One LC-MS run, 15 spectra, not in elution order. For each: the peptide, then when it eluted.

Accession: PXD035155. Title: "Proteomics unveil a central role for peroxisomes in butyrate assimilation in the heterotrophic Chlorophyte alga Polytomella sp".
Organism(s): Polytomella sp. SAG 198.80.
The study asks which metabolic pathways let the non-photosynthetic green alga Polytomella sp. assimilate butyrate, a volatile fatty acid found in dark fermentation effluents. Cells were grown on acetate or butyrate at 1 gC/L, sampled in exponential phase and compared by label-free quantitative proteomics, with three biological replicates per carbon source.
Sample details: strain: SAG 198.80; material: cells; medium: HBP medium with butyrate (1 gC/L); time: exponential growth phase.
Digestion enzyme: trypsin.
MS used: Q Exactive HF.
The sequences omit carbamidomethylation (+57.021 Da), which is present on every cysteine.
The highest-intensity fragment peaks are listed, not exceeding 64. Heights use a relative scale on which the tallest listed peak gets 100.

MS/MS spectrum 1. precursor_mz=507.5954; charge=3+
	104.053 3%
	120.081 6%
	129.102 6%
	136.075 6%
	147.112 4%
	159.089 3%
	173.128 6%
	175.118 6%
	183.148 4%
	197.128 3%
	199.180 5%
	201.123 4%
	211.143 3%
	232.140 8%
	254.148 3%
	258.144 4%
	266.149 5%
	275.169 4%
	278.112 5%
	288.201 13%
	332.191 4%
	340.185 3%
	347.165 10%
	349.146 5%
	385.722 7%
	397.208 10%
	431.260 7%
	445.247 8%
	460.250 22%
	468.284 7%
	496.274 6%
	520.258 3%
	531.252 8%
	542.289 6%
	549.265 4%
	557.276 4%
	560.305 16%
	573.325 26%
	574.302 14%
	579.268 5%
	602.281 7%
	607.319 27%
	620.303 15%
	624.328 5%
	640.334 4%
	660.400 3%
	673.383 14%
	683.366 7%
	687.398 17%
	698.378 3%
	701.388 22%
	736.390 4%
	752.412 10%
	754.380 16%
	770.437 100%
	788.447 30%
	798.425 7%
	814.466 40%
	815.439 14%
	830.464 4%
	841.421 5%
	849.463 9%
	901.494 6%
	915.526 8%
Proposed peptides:
#1 ASIYNAMPLEGVQK (prob. 99%)
Fragment assignments:
104.053 → imm M
129.102 → y1-H2O
136.075 → imm Y
147.112 → y1
254.148 → b3-H2O
258.144 → y2-NH3
275.169 → y2
340.185 → int. PLE
349.146 → int. YNA
385.722 → y7++
397.208 → int. PLEG
431.260 → y4
496.274 → int. PLEGV
531.252 → b5-H2O
542.289 → y5-H2O
549.265 → b5
560.305 → y5
620.303 → b6
673.383 → y6
770.437 → y7
Eluted at 30.9 min

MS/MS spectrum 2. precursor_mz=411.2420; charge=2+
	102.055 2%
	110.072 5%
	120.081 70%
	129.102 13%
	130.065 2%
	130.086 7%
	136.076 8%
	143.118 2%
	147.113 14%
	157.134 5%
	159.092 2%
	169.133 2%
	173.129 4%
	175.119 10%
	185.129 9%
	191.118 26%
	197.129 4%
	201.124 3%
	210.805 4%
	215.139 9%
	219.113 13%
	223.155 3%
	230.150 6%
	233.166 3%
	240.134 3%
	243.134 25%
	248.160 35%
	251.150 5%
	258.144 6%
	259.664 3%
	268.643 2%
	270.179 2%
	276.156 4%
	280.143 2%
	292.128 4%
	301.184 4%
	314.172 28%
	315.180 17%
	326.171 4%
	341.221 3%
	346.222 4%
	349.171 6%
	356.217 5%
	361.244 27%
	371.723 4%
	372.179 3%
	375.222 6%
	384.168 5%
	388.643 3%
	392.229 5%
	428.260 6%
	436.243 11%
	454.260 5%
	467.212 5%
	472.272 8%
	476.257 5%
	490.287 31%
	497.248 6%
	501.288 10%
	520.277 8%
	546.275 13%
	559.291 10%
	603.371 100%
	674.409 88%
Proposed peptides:
#1 FALEITK (prob. 99%)
Fragment assignments:
102.055 → imm E
120.081 → imm F
129.102 → y1-H2O
130.086 → y1-NH3
147.113 → y1
157.134 → int. AL-CO
185.129 → int. AL
191.118 → a2
197.129 → int. IT-H2O
215.139 → int. IT
219.113 → b2
230.150 → y2-H2O
243.134 → int. LE
248.160 → y2
314.172 → int. ALE
356.217 → int. LEI
361.244 → y3
472.272 → y4-H2O
490.287 → y4
603.371 → y5
674.409 → y6
Eluted at 25.6 min

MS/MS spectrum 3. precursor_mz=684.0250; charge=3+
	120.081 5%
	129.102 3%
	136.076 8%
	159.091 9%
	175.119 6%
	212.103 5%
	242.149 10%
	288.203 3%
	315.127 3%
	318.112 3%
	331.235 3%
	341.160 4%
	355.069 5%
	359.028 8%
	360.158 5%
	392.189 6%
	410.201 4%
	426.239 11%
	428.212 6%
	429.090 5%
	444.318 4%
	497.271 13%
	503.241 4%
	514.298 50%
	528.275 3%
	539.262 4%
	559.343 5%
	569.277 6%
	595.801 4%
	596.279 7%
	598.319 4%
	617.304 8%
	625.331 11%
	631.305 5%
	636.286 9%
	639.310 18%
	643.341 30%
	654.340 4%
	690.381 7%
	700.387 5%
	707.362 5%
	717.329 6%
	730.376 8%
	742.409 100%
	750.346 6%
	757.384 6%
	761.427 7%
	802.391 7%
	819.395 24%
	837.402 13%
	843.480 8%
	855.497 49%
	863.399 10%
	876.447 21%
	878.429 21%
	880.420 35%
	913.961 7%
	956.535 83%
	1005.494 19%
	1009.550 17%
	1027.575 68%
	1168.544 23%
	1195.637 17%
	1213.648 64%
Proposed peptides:
#1 LQADPNPTWATLVEPLER (prob. 99%)
Fragment assignments:
159.091 → imm W
175.119 → y1
212.103 → int. PN
242.149 → b2
315.127 → int. QAD
410.201 → b4-H2O
428.212 → b4
497.271 → y4-NH3
514.298 → y4
596.279 → int. PNPTW
598.319 → y10-H2O++
625.331 → y5-H2O
639.310 → b6
643.341 → y5
742.409 → y6
819.395 → b8-H2O
837.402 → b8
855.497 → y7
956.535 → y8
1027.575 → y9
1195.637 → y10-H2O
1213.648 → y10
Eluted at 50.8 min

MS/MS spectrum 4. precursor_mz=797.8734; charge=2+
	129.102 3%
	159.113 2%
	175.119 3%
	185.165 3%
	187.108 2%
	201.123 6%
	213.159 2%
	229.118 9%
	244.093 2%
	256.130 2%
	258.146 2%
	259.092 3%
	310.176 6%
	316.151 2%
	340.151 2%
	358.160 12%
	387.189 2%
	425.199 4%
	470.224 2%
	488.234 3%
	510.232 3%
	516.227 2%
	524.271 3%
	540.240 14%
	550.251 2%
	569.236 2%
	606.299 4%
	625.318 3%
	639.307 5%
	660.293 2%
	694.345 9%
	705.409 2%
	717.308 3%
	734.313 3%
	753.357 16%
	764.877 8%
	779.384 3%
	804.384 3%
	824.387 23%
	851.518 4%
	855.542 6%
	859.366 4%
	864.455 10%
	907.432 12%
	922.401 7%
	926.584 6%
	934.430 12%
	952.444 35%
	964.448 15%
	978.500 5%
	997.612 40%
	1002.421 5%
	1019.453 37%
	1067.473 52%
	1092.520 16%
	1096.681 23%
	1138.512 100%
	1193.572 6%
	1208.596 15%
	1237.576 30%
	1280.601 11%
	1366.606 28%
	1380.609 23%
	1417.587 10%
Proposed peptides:
#1 VEEVADQANVSYDR (prob. 99%)
Fragment assignments:
159.113 → int. VS-CO
175.119 → y1
187.108 → int. VS
201.123 → a2
229.118 → b2
244.093 → int. DQ
259.092 → int. EE
340.151 → b3-H2O
358.160 → b3
540.240 → y4
639.307 → y5
753.357 → y6
824.387 → y7
934.430 → y8-H2O
952.444 → y8
1067.473 → y9
1138.512 → y10
1237.576 → y11
Eluted at 13.3 min

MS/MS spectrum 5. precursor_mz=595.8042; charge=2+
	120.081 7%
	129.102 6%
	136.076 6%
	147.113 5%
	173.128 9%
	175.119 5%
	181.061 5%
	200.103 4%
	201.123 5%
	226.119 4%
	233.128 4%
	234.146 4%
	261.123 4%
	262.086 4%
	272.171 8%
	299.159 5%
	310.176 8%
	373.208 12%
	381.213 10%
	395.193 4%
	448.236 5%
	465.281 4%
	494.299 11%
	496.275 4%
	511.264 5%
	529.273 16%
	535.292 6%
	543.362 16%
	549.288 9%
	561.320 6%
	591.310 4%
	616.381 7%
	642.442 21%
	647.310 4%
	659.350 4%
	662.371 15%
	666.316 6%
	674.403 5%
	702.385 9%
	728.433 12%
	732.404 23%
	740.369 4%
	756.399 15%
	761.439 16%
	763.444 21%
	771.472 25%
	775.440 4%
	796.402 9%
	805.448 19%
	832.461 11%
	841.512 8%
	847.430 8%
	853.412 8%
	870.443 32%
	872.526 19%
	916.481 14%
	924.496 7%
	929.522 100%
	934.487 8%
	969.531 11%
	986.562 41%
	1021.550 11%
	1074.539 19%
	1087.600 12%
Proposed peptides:
#1 NM[Oxidation]PGTIIAMAR (prob. 99%)
Fragment assignments:
175.119 → y1
262.086 → b2
448.236 → y4
561.320 → y5
674.403 → y6
775.440 → y7
796.402 → b8-H2O
832.461 → y8
929.522 → y9
Eluted at 22.0 min

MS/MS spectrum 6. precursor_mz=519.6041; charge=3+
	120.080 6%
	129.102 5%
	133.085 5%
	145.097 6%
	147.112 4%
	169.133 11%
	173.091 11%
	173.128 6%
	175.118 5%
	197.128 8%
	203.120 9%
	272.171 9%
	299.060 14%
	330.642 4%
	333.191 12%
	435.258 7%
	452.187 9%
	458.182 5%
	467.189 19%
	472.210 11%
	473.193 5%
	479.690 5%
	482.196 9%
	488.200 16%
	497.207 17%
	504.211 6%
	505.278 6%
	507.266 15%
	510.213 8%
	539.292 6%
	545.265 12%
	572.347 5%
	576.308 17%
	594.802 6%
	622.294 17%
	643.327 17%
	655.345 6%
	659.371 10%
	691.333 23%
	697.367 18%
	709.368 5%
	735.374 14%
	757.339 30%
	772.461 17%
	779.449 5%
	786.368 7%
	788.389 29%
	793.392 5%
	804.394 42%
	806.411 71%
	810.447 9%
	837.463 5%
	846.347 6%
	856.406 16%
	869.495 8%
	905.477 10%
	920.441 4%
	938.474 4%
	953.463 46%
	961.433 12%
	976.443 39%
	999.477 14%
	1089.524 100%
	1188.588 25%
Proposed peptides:
#1 TAVPVLGDAREDWK (prob. 99%)
Fragment assignments:
129.102 → y1-H2O
145.097 → a2
147.112 → y1
173.091 → b2
333.191 → y2
472.210 → int. DARE
545.265 → y9++
594.802 → y10++
643.327 → y11++
804.394 → y6
976.443 → y8
1089.524 → y9
1188.588 → y10
Eluted at 26.5 min

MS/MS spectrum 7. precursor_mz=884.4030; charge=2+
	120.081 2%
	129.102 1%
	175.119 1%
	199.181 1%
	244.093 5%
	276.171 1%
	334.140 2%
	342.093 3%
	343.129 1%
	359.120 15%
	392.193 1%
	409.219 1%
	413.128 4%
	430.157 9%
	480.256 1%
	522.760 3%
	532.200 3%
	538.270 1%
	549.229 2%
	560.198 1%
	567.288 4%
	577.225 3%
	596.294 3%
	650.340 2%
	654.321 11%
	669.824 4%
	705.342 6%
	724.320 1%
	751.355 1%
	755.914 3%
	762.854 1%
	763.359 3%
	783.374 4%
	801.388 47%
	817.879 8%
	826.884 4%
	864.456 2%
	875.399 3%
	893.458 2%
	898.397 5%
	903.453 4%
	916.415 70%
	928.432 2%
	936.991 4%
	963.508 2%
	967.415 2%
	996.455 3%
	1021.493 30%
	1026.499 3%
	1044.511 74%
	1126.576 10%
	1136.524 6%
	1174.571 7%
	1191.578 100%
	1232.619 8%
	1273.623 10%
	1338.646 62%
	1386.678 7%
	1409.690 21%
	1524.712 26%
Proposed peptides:
#1 DQDAFFKDFSSAFSR (prob. 99%)
Fragment assignments:
120.081 → imm F
175.119 → y1
244.093 → b2
276.171 → int. FK
334.140 → int. DAF
342.093 → b3-NH3
359.120 → b3
392.193 → y3-NH3
409.219 → y3
413.128 → b4-NH3
430.157 → b4
480.256 → y4
522.760 → y9++
549.229 → b9-NH3++
560.198 → b5-NH3
567.288 → y5
577.225 → b5
596.294 → y10++
654.321 → y6
669.824 → y11++
705.342 → y12++
762.854 → y13++
783.374 → y7-H2O
801.388 → y7
817.879 → y14-H2O++
826.884 → y14++
875.399 → precursor-H2O++
898.397 → y8-H2O
916.415 → y8
967.415 → b8
1026.499 → y9-H2O
1044.511 → y9
1191.578 → y10
1338.646 → y11
1409.690 → y12
1524.712 → y13
Eluted at 49.6 min

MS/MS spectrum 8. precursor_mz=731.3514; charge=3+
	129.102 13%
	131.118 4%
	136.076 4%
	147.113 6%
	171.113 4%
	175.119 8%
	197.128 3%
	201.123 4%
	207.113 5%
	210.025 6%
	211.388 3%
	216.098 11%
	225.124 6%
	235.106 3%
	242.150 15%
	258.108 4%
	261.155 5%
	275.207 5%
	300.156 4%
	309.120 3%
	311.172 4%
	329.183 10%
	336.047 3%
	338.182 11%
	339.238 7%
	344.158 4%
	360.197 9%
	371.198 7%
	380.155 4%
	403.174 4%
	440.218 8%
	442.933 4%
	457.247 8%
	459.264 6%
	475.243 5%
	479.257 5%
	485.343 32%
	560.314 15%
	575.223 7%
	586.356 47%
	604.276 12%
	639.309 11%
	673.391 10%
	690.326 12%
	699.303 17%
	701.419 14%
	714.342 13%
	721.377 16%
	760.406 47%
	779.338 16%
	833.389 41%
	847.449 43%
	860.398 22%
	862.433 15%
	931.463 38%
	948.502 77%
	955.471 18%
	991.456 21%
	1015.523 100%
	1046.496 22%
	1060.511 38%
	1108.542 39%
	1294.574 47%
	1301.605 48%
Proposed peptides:
#1 IQSQLQEASM[Oxidation]EDDDTPLKK (prob. 99%)
Fragment assignments:
129.102 → y1-H2O
147.113 → y1
225.124 → b2-NH3
242.150 → b2
275.207 → y2
311.172 → b3-H2O
329.183 → b3
339.238 → int. PLK
344.158 → int. QSQ
440.218 → b4-NH3
457.247 → b4
485.343 → y4
604.276 → y10++
701.419 → y6
931.463 → y8
1060.511 → y9
1294.574 → y11
Eluted at 14.3 min

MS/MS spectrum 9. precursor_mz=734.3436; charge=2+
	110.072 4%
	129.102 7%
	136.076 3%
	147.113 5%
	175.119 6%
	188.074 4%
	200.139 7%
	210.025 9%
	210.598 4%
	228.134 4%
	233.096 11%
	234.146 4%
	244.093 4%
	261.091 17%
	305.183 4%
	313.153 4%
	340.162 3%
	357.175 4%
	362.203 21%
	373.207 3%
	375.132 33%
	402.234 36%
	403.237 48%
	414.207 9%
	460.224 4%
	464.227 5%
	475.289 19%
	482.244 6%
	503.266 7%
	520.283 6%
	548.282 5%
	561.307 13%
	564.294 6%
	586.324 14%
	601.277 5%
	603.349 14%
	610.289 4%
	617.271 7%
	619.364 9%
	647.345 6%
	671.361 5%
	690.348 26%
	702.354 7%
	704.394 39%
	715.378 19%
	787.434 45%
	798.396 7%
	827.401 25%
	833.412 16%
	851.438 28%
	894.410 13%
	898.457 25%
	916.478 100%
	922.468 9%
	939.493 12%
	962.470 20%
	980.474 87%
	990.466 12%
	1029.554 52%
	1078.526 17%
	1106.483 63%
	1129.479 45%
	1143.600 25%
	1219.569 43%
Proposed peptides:
#1 MENLEM[Oxidation]TQLGSAK (prob. 99%)
Fragment assignments:
129.102 → y1-H2O
147.113 → y1
200.139 → y2-H2O
233.096 → a2
261.091 → b2
305.183 → y3
357.175 → int. ENL
362.203 → y4
375.132 → b3
475.289 → y5
586.324 → y6-NH3
603.349 → y6
704.394 → y7
787.434 → y8-CH4SO
833.412 → y8-H2O
851.438 → y8
916.478 → y9-CH4SO
962.470 → y9-H2O
980.474 → y9
1029.554 → y10-CH4SO
1106.483 → b9
1143.600 → y11-CH4SO
Eluted at 15.9 min

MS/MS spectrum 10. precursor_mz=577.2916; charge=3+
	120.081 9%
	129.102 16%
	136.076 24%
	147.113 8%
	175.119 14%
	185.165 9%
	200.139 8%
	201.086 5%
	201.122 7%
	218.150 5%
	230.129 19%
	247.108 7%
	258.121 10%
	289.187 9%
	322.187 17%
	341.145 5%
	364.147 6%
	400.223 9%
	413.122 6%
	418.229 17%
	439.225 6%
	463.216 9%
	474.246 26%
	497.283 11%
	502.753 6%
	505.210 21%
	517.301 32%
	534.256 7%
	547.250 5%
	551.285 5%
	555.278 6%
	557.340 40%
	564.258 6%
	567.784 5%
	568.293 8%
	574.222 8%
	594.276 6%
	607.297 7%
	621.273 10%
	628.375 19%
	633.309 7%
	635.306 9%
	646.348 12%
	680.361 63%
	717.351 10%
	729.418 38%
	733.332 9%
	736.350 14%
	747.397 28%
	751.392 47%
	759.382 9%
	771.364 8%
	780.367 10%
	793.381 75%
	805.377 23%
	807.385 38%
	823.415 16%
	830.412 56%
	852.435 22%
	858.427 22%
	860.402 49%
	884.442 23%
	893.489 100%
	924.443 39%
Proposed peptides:
#1 LDSKYEAATAYVEAAK (prob. 99%)
Fragment assignments:
129.102 → y1-H2O
136.076 → imm Y
147.113 → y1
200.139 → y2-H2O
201.122 → a2
218.150 → y2
289.187 → y3
364.147 → int. YEA
400.223 → y4-H2O
418.229 → y4
463.216 → int. AYVE
517.301 → y5
607.297 → b5
635.306 → y12-NH3++
680.361 → y6
736.350 → b6
751.392 → y7
807.385 → b7
852.435 → y8
860.402 → b8-H2O
Eluted at 21.5 min

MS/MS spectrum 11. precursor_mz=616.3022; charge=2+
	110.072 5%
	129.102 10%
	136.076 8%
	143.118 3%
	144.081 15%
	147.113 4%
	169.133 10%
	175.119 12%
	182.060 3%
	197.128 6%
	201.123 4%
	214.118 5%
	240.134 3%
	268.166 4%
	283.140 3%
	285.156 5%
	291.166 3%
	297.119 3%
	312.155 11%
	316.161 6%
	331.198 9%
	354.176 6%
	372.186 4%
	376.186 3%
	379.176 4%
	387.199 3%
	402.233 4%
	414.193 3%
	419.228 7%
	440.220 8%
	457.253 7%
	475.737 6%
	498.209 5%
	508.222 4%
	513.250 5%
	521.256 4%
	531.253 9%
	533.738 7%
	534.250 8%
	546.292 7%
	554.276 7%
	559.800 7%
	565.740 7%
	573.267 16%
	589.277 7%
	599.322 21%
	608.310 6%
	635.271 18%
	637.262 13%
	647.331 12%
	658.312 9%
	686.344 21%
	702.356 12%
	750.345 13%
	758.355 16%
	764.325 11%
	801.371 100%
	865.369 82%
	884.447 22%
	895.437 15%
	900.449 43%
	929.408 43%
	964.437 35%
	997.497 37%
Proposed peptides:
#1 VAPVDIEEGM[Oxidation]R (prob. 99%)
Fragment assignments:
143.118 → a2
175.119 → y1
268.166 → b3
312.155 → int. PVD
379.176 → y3
508.222 → y4
531.253 → y9++
573.267 → y5-CH4SO
637.262 → y5
686.344 → y6-CH4SO
750.345 → y6
801.371 → y7-CH4SO
865.369 → y7
900.449 → y8-CH4SO
964.437 → y8
997.497 → y9-CH4SO
Likely also present: KVTVTKDDSIILDGAGSK/3 at m/z 616.34, with y1 147.113, y3 291.166, y5 419.228, y6 534.250, y7 647.331
Eluted at 15.0 min

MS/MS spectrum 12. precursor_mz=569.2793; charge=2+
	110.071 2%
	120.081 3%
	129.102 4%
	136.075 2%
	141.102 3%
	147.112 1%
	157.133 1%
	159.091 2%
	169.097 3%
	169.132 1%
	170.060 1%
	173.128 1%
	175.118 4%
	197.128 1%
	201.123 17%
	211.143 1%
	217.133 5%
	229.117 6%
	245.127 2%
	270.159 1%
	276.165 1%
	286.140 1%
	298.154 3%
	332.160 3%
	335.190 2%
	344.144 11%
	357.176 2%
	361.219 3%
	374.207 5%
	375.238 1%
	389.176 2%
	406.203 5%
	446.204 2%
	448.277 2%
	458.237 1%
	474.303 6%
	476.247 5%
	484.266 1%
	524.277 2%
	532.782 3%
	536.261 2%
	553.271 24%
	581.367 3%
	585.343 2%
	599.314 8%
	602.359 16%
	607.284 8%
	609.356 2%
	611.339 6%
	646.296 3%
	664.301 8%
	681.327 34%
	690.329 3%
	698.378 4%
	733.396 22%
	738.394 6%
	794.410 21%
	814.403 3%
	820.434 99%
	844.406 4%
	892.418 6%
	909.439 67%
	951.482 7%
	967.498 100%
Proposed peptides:
#1 DIDLQFSGSR (prob. 99%)
Fragment assignments:
120.081 → imm F
175.118 → y1
201.123 → a2
229.117 → b2
332.160 → y6-H2O++
344.144 → b3
357.176 → int. DLQ
389.176 → y4-NH3
406.203 → y4
476.247 → int. LQFS
553.271 → y5
664.301 → y6-NH3
681.327 → y6
794.410 → y7
892.418 → y8-NH3
909.439 → y8
Eluted at 26.0 min

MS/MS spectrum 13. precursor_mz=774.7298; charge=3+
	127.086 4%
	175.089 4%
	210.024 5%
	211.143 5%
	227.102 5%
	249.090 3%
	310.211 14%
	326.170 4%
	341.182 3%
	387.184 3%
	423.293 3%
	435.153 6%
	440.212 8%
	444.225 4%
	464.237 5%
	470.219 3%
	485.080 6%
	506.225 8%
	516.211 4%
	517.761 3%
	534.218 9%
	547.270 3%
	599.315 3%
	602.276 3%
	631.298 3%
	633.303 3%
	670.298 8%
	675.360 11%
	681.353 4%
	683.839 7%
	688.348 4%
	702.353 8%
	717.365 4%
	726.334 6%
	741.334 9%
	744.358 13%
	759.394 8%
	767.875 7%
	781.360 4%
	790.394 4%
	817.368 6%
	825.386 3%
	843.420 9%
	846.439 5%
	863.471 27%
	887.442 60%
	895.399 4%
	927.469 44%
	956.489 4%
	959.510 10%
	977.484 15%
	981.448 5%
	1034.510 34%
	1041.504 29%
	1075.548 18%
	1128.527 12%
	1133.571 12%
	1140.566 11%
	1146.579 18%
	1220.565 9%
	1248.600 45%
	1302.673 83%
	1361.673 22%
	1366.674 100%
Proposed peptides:
#1 M[Oxidation]TEGVPLVIPEVNPQAM[Oxidation]SHIK (prob. 99%)
Fragment assignments:
249.090 → b2
310.211 → int. VPL
326.170 → int. PEV
387.184 → int. TEGV
423.293 → int. PLVI
435.153 → b4
440.212 → int. PEVN
464.237 → y8++
470.219 → b5-CH4SO
506.225 → a5
516.211 → b5-H2O
534.218 → b5
683.839 → y12++
702.353 → y6
726.334 → b7-H2O
744.358 → b7
843.420 → b8
863.471 → y8-CH4SO
927.469 → y8
956.489 → b9
1041.504 → y9
1140.566 → y10
1302.673 → y12-CH4SO
1366.674 → y12
Eluted at 34.2 min

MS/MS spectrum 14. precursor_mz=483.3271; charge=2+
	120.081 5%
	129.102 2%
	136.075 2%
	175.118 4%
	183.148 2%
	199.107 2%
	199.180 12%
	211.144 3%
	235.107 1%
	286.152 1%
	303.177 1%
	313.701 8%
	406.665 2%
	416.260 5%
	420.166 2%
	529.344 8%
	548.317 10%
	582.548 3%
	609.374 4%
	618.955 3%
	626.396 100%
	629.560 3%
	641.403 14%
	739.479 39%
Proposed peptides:
#1 LLLPLLQR (prob. 99%)
Fragment assignments:
175.118 → y1
183.148 → int. LP-CO
199.180 → a2
211.144 → int. LP
286.152 → y2-NH3
303.177 → y2
313.701 → y5++
416.260 → y3
529.344 → y4
609.374 → y5-NH3
626.396 → y5
739.479 → y6
Eluted at 46.6 min

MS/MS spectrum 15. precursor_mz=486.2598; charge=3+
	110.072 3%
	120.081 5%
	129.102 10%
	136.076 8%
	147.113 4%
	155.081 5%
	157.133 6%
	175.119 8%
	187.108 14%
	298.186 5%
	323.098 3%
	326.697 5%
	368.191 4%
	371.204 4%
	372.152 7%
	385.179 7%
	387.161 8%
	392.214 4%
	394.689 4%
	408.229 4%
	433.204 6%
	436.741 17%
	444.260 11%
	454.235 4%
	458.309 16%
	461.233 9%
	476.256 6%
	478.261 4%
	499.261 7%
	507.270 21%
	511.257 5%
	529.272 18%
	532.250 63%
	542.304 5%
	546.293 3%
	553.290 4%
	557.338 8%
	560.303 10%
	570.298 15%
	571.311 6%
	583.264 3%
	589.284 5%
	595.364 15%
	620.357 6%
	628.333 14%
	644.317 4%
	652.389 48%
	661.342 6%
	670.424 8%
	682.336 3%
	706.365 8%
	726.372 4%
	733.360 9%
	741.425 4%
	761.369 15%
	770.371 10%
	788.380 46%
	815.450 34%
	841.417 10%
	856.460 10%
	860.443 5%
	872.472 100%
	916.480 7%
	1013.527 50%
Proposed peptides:
#1 DVTKPQDIVNAEK (prob. 99%)
Fragment assignments:
129.102 → y1-H2O
147.113 → y1
187.108 → a2
461.233 → y4
507.270 → y9++
542.304 → y5-H2O
560.303 → y5
571.311 → y10++
916.480 → y8
1013.527 → y9
Eluted at 14.2 min